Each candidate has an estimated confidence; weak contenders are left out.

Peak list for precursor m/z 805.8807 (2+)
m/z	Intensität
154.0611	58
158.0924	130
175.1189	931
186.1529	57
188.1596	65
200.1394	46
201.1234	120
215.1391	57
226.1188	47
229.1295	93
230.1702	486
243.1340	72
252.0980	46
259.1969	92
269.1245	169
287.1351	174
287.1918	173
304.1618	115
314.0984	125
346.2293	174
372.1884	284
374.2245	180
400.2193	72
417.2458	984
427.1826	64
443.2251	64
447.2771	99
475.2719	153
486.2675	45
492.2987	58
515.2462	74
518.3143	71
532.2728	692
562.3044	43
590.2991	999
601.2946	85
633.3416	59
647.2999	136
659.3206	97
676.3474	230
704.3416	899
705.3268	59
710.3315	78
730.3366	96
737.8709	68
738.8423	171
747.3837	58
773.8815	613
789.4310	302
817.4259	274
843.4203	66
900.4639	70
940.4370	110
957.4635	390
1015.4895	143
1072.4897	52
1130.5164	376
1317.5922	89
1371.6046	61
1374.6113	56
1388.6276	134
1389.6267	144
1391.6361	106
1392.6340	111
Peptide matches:
1. (+229.16)-GSTDNLM(+15.99)DDIER, 0.99
Protein: T-complex protein 1 subunit theta (Cct8, D4ACB8)
Protein positions: 379-390
Precursor neutral mass: 1609.747 Da
Ions assigned: y1-NH3 (158.0924); y1 (175.1189); int. IE-CO (215.1391); cleaved tag (230.1702); int. IE (243.1340); a1 (259.1969); y2-NH3 (287.1351); b1 (287.1918); y2 (304.1618); a2 (346.2293); b2 (374.2245); y3-NH3 (400.2193); y3 (417.2458); a3 (447.2771); b3 (475.2719); y4-NH3 (515.2462); y4 (532.2728); a4 (562.3044); b4 (590.2991); y5 (647.2999); a5 (676.3474); b5 (704.3416); y6-CH4SO (730.3366); p-CH4SO++ (773.8815); a6 (789.4310); b6 (817.4259); y7-CH4SO (843.4203); b7-CH4SO (900.4639); y8-CH4SO (957.4635); b8-CH4SO (1015.4895); y9-CH4SO (1072.4897); b9-CH4SO (1130.5164)

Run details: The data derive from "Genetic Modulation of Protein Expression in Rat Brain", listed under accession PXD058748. The biological material was derived from Rattus norvegicus. Recorded for this sample: material: whole brain. Protease used: trypsin. Spectra were acquired by HCD fragmentation; the instrument was Orbitrap Fusion.